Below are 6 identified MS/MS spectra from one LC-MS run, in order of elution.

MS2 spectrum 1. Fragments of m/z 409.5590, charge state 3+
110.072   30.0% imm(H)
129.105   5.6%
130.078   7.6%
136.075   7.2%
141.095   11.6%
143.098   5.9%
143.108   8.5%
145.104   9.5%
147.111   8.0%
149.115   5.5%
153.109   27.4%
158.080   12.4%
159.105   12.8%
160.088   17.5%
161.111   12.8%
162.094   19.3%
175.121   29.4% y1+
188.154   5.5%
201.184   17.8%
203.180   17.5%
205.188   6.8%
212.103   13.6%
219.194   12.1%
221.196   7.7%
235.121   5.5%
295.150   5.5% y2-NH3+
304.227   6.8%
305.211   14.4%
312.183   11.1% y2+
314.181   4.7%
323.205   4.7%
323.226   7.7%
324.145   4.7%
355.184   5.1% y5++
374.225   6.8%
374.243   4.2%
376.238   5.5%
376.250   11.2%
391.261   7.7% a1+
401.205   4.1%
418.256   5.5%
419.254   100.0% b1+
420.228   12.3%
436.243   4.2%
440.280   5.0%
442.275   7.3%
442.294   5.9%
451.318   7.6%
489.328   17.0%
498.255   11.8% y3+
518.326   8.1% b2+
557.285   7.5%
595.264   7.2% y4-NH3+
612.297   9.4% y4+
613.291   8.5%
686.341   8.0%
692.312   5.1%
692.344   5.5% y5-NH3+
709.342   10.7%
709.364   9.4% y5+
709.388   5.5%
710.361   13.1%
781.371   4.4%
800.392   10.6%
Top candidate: [iTRAQ8plex]-NVPNWHR [0.99]
Modified residues: an iTRAQ 8-plex tag on the N-terminus | Calculated mass: 1225.6623 Da

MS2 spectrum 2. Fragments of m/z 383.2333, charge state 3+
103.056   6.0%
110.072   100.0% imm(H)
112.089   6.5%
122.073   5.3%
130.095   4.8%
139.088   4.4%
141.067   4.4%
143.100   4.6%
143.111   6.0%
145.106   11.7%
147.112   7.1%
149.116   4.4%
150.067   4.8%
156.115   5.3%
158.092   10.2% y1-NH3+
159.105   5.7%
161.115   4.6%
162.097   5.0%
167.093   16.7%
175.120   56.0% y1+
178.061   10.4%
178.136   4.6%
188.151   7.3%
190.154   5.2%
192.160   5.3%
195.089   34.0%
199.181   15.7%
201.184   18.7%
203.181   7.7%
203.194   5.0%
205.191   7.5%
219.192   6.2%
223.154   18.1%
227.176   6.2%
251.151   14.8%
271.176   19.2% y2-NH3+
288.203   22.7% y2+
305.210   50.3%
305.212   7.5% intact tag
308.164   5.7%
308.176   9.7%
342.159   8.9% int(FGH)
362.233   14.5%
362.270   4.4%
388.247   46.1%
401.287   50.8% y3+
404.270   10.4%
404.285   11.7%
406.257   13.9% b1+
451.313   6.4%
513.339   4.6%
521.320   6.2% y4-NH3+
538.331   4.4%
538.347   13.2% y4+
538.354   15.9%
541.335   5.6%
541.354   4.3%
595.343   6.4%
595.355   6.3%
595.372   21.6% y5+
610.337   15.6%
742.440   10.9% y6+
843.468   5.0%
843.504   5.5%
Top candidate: [iTRAQ8plex]-TFGHLLR [0.99]
Modified residues: an iTRAQ 8-plex tag on the N-terminus | Calculated mass: 1146.6816 Da

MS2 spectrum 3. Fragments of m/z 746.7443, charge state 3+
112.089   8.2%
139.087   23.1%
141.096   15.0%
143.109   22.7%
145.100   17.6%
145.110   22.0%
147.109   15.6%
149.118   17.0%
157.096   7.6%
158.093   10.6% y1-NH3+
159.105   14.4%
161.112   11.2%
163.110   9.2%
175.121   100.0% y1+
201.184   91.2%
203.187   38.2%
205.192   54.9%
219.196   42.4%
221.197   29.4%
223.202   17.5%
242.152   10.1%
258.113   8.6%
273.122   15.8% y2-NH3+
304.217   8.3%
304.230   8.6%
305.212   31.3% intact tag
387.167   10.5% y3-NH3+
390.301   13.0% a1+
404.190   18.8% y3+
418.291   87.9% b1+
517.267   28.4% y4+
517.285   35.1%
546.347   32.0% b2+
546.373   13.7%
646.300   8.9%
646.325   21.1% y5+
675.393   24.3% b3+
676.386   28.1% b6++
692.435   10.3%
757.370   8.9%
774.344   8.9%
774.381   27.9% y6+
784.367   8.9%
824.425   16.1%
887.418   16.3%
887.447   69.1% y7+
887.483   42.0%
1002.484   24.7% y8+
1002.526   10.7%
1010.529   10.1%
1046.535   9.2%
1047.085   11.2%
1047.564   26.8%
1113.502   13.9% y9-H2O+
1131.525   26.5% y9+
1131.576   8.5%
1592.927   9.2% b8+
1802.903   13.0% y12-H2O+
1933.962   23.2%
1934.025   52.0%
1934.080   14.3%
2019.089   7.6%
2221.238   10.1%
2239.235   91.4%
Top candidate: [iTRAQ8plex]-LQEK[iTRAQ8plex]EDLQELNDR [0.99]
Modified residues: an iTRAQ 8-plex tag on the N-terminus and an iTRAQ 8-plex tag on K4 | Calculated mass: 2237.2113 Da

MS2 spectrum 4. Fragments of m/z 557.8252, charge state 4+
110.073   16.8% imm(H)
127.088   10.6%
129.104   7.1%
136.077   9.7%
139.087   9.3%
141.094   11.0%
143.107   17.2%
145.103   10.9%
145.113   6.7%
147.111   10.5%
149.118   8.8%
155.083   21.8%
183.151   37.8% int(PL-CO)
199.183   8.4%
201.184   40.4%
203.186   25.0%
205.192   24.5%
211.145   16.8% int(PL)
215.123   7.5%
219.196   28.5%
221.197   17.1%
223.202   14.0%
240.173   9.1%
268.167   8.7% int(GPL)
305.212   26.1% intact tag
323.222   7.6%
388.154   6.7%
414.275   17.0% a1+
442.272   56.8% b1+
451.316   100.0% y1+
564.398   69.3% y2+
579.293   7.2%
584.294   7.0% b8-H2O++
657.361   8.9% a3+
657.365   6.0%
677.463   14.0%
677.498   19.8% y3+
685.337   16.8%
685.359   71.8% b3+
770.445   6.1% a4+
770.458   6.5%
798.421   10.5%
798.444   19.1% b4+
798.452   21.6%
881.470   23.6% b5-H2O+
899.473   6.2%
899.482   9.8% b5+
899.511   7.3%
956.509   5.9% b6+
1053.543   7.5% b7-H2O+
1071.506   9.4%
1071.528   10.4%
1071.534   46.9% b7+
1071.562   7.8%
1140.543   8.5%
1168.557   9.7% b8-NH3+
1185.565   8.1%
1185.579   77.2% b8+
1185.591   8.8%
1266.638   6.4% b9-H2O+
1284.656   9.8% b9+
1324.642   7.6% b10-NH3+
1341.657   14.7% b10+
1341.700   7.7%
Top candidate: [iTRAQ8plex]-HNELTGDNVGPLILK[iTRAQ8plex] [0.99]
Modified residues: an iTRAQ 8-plex tag on the N-terminus and an iTRAQ 8-plex tag on K15 | Calculated mass: 2227.2786 Da

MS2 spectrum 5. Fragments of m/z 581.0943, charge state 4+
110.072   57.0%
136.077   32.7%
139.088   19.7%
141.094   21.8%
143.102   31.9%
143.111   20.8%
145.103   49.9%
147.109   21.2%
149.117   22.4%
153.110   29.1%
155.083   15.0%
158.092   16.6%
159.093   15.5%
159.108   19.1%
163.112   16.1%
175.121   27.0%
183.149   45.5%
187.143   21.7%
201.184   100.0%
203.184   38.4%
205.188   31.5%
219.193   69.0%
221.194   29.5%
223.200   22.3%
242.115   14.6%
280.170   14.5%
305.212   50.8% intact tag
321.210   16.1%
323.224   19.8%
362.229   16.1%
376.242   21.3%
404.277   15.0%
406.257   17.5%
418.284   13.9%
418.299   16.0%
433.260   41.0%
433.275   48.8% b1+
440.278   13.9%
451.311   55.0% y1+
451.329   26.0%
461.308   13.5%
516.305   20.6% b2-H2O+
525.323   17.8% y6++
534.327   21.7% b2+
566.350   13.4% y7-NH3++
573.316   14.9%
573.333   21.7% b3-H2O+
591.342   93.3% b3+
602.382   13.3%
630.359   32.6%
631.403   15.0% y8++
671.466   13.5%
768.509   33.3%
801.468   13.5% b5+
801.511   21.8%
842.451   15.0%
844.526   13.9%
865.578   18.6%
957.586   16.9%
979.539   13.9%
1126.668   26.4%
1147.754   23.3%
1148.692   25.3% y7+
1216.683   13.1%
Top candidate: [iTRAQ8plex]-QTGPISATLVMTRPIK[iTRAQ8plex] [0.90]
Modified residues: an iTRAQ 8-plex tag on the N-terminus and an iTRAQ 8-plex tag on K16 | Calculated mass: 2320.3762 Da

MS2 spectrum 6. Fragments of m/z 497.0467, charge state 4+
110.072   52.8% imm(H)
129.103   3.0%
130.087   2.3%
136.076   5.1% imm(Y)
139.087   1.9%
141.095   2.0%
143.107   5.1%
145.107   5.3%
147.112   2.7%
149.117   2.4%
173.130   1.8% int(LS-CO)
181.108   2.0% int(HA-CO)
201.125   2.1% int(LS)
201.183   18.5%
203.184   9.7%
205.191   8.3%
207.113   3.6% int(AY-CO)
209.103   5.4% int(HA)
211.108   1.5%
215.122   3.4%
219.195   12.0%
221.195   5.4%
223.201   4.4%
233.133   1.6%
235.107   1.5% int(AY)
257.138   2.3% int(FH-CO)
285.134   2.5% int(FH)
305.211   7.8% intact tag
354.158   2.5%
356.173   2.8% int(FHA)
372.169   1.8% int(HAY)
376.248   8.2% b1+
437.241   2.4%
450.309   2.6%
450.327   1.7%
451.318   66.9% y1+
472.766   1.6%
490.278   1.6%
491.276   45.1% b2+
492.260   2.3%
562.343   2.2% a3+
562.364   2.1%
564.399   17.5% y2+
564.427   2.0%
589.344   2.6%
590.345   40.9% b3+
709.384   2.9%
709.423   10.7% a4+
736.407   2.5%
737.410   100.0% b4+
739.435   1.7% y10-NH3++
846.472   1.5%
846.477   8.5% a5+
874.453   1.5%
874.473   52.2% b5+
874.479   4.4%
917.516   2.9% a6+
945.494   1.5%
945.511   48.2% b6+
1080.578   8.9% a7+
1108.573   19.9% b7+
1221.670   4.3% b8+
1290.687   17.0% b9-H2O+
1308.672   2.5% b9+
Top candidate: [iTRAQ8plex]-ADVFHAYLSLLK[iTRAQ8plex] [0.99]
Modified residues: an iTRAQ 8-plex tag on the N-terminus and an iTRAQ 8-plex tag on K12 | Calculated mass: 1984.1607 Da

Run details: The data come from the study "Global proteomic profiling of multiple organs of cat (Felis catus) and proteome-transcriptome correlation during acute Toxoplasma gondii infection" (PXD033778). The sample comes from Felis catus. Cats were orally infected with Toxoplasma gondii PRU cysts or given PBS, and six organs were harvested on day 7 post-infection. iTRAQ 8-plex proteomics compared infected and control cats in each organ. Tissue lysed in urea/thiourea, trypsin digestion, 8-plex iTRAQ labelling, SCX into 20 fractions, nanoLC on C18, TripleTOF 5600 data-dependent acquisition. Experimental condition: time: 7 days post-infection. The sample was digested using trypsin. Spectrometer: TripleTOF 5600.